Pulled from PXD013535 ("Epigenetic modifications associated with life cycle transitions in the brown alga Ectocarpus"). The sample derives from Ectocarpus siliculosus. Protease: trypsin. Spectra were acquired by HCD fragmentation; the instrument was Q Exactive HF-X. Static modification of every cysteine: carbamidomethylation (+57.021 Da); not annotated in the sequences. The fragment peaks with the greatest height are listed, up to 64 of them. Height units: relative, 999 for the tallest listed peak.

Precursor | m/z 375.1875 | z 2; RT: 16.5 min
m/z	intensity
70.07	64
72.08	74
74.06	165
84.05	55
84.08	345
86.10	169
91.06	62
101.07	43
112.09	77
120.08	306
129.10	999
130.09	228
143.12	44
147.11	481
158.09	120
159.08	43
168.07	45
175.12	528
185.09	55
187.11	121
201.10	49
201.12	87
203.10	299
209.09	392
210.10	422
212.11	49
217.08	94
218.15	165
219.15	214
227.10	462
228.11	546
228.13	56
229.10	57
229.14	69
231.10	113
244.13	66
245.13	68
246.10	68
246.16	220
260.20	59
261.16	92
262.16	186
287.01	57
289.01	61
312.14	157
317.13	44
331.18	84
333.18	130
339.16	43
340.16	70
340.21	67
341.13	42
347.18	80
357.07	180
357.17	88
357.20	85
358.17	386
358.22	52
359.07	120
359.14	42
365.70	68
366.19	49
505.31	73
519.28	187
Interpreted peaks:
  147.11 y1
  333.18 y3
  519.28 y5
  231.10 b2
  129.10 y1-H2O
  130.09 y1-NH3
  74.06 a1
  203.10 a2
  366.19 parent-H2O 2+
  72.08 imm V
  84.05 imm E-H2O
  84.08 imm K-NH3
Hits:
- TESVGEK - moderate
Precursor neutral mass: 748.360 Da